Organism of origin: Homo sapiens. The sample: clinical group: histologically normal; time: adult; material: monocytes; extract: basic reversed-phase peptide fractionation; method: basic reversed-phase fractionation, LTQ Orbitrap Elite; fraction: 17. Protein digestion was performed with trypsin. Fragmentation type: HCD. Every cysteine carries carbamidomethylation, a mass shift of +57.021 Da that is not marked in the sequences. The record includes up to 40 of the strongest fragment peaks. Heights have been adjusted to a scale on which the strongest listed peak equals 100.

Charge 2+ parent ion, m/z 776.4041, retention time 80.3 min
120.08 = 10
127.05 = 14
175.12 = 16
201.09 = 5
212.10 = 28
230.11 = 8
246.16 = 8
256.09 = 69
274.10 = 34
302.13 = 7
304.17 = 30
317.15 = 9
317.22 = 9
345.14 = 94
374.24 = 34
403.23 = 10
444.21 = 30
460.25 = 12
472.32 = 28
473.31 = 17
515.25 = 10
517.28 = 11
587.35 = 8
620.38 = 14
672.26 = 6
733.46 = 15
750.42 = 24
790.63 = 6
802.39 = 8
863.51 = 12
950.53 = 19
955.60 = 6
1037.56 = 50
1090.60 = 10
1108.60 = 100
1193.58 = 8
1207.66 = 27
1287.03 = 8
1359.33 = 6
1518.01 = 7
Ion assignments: 175.12: y1, 246.16: y2, 472.32: y4, 587.35: y5, 750.42: y6, 950.53: y8, 1037.56: y9, 1108.60: y10, 1207.66: y11, 274.10: b2, 345.14: b3, 444.21: b4, 515.25: b5, 802.39: b8, 1193.58: b11, 256.09: b2-H2O, 317.15: a3, 201.09: EA internal
Proposed peptide: [+43.0058]-TEAVASSLYDILAR (99%)
Molecular formula: C67H110N18O24
Precursor mass error: -0.3 ppm
Cleavages seen: 11 of 13
Protein's organism: Homo sapiens